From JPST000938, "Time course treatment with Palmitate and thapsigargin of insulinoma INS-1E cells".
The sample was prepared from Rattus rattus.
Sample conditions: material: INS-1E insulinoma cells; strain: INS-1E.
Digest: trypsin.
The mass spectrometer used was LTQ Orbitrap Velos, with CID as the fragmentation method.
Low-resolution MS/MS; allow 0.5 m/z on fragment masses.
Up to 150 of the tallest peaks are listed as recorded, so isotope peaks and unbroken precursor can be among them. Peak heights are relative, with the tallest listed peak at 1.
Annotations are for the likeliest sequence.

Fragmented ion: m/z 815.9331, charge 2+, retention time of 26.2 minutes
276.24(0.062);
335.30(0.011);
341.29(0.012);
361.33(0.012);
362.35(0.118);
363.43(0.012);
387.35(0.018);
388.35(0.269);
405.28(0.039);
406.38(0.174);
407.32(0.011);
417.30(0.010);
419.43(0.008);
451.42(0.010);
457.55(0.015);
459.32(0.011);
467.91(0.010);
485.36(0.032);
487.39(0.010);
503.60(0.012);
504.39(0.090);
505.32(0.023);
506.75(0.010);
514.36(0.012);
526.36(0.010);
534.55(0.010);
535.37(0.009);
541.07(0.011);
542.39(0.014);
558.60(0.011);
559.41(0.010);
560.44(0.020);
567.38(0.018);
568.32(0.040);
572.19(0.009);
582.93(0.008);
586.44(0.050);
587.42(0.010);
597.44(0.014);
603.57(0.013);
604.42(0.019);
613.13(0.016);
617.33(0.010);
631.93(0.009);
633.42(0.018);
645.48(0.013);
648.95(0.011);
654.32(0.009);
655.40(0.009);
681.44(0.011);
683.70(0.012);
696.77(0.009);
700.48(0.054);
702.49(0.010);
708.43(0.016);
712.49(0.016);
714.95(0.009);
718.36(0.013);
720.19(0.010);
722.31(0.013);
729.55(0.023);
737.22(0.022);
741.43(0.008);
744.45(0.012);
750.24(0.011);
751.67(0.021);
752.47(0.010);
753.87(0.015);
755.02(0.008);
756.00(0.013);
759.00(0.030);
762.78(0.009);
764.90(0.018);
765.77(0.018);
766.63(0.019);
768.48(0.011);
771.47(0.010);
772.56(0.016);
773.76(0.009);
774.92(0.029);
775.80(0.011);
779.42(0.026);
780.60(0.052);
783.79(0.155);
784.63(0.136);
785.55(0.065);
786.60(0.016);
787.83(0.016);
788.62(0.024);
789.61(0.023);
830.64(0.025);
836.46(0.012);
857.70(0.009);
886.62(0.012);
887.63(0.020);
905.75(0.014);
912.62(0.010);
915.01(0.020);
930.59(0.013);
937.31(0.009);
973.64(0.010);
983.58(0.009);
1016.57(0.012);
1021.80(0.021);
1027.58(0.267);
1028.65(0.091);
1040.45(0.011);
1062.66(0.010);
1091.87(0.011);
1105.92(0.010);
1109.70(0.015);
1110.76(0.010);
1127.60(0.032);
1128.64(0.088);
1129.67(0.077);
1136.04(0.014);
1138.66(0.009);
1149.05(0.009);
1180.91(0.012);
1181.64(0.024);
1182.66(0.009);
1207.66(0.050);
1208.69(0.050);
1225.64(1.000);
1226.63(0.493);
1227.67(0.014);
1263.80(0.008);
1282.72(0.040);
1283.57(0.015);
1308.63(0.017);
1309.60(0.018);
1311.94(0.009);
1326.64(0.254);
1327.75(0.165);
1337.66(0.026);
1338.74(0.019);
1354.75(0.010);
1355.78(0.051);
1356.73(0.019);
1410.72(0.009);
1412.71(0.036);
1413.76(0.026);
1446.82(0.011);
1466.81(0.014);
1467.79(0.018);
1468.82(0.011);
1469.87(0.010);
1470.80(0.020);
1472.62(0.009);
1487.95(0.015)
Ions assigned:
  276.24 y(2) +TR
  405.28 y(3) +E
  504.39 y(4) +V
  1027.58 y(9)
  1128.64 y(10) +T
  1225.64 y(11) +P
  406.38 b(1) +[iTRAQ8plex]-T
  830.64 b(5)
  1127.60 b(8) +PAE
  1355.78 b(10) +VE
  388.35 y(3)-NH3
  1207.66 y(11)-H2O
  485.36 b(2)-H2O
  586.44 b(3)-H2O
  1337.66 b(10)-H2O
  407.32 b(1) isotope
  505.32 y(4) isotope
  587.42 b(3)-H2O isotope
  1028.65 y(9) isotope
  1129.67 y(10) isotope
  1338.74 b(10)-H2O isotope
  1356.73 b(10) isotope
Top hit: [iTRAQ8plex]-TPTPEPAEVETR - 99%
Modified residues: an iTRAQ 8-plex tag on the N-terminus
Chemical formula: C63[13C]7H115N18[15N]O25
Error: -0.0 ppm
Share of listed intensity explained: 44%
Backbone bonds with an ion: 7 of 11
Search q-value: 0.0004
Protein: Nuclear receptor-binding protein (Nrbp1, A0A8I6GAD6)